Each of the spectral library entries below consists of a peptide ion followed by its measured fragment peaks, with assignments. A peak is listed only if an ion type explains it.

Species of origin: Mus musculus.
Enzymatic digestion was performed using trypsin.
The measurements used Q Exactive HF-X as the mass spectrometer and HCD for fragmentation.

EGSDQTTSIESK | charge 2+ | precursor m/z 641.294
[101.071,43](imm Q)  [129.103,81](y1-H2O)  [147.113,42](y1)  [169.061,30](b2-H2O)  [201.124,16](internal SI)  [203.067,14](internal SD)  [234.145,100](y2)  [244.093,12](internal DQ)
[256.093,24](b3-H2O)  [345.178,34](y3-H2O)  [363.186,49](y3)  [371.118,42](b4-H2O)  [388.147,25](internal GSDQ)  [438.724,11](y8-NH3^2+)  [476.275,18](y4)  [563.304,45](y5)
[664.352,60](y6)  [765.397,88](y7)  [875.439,17](y8-H2O)  [876.436,25](y8-NH3)  [893.449,20](y8)  [1008.486,21](y9)  [1095.511,9](y10)
Estimated confidence: 0.99

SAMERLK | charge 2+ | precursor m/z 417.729
[60.045,18](a1)  [84.045,22](imm E-H2O)  [84.081,66](imm K-NH3)  [86.097,62](imm L/I)  [129.103,66](y1-H2O)  [131.082,100](a2)  [147.113,50](y1)  [159.077,58](b2)
[260.197,18](y2)  [338.694,19](y5^2+)  [374.214,20](y6^2+)  [545.340,23](y4)  [575.269,4](b5)  [659.357,6](y5-NH3)  [676.380,56](y5)  [747.414,5](y6)
Estimated confidence: 0.98

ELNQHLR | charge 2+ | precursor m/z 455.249
[84.045,24](imm E-H2O)  [86.097,100](imm L/I)  [87.056,19](imm N)  [110.072,77](imm H)  [175.119,79](y1)  [215.139,67](a2)  [288.203,39](y2)  [334.186,18](y5^2+)
[339.164,13](b3-H2O)  [390.727,11](y6^2+)  [425.265,37](y3)  [446.245,40](parent-H2O^2+)  [536.294,10](y4-NH3)  [553.321,25](y4)  [650.335,10](y5-NH3)  [667.364,55](y5)
Estimated confidence: 0.99

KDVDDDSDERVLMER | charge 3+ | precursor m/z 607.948
[175.119,42](y1)  [227.103,15](b2-NH3)  [244.130,12](b2)  [343.199,7](b3)  [402.231,10](y6^2+)  [466.753,100](y7^2+)  [548.282,8](y4)  [567.782,26](y9^2+)
[625.296,23](y10^2+)  [682.809,23](y11^2+)  [740.322,32](y12^2+)  [789.856,50](y13^2+)  [847.370,90](y14^2+)
Estimated confidence: 0.99

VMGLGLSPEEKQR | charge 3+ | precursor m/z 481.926
[104.053,61](imm M)  [203.121,100](a2)  [228.135,33](internal GLG)  [231.116,26](b2)  [393.708,39](y6^2+)  [437.222,36](y7^2+)  [522.278,29](y9^2+)  [560.317,12](y4)
[607.329,27](y11^2+)  [689.358,12](y5)  [786.410,91](y6)  [873.442,63](y7)  [986.519,6](y8)  [1043.547,22](y9)
Estimated confidence: 0.99